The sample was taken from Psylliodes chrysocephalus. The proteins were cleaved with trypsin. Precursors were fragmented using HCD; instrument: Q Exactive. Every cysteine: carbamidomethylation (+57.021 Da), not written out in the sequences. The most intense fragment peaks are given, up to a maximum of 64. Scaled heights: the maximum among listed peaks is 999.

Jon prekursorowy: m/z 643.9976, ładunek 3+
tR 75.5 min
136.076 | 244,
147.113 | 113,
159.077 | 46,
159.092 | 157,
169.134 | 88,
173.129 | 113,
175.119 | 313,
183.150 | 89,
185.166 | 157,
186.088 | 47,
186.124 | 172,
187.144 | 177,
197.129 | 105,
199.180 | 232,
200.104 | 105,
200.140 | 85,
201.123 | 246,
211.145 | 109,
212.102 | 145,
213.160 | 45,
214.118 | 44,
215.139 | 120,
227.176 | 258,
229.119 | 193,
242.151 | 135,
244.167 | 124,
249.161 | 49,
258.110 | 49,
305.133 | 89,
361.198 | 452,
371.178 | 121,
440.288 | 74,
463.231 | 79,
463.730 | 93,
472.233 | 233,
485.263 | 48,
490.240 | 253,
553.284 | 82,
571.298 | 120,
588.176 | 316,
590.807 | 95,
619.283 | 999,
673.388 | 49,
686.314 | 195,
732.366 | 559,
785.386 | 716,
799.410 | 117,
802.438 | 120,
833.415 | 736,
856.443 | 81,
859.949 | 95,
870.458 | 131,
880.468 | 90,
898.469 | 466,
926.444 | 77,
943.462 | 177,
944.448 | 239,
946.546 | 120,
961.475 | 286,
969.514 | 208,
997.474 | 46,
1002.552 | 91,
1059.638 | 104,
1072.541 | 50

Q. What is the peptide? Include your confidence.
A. VPLCTVDLAQTIEEWR
ID confidence: 99%

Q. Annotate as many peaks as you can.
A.
y1: 175.119
y2: 361.198
y3: 490.240
y4: 619.283
y5: 732.366
y6: 833.415
y7: 961.475
b2: 197.129
b7: 785.386
b8: 898.469
b9: 969.514
y3-H2O: 472.233
y7-H2O: 943.462
y7-NH3: 944.448
b5-H2O: 553.284
b8-H2O: 880.468
a2: 169.134
internal TV-CO: 173.129
internal PL-CO: 183.150
internal TI-CO: 187.144
internal AQ: 200.104
internal TV: 201.123
internal PL: 211.145
internal TI: 215.139
internal DL: 229.119
internal PLCTVD: 686.314
Imm-W: 159.092

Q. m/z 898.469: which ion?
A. The peak at m/z 898.469 is the ion b8, which here means the first 8 residues (VPLCTVDL), charge 1+.

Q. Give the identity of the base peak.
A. m/z 619.283 is due to y4, that is, the last 4 residues (EEWR), charge 1+.

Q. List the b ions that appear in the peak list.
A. b2, b7, b8 and b9.